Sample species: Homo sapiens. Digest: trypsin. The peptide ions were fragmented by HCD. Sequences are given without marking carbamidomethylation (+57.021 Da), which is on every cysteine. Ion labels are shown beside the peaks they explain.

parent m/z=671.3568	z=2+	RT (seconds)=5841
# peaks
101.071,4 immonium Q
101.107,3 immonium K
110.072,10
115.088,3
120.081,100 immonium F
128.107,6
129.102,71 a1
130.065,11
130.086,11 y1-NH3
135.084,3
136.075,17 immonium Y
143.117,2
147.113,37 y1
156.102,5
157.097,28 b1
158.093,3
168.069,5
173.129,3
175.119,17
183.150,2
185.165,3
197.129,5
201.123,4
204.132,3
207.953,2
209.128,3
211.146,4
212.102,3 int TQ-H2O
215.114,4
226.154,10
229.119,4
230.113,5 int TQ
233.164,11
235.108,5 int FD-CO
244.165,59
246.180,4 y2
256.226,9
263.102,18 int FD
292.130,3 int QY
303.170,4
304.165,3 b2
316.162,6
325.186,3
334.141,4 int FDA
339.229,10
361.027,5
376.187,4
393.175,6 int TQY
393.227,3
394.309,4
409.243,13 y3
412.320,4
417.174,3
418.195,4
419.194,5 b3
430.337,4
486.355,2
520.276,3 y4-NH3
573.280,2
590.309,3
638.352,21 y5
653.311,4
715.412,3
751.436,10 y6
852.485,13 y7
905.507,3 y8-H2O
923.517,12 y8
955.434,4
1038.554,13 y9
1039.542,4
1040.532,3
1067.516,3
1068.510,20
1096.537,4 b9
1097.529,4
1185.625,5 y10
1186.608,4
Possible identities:
1. (+43.01)-LFDATLTQYVK (0.99)
Mods: carbamylation on the N-terminus; Formula: C62H96N14O19; Theoretical neutral mass: 1340.6976 Da; Mass error: +1.1 ppm; Protein match: Tetratricopeptide repeat protein 38 (TTC38, Q5R3I4); Observed mass: 1340.699 Da; Stretches of unproven order: T7-Q8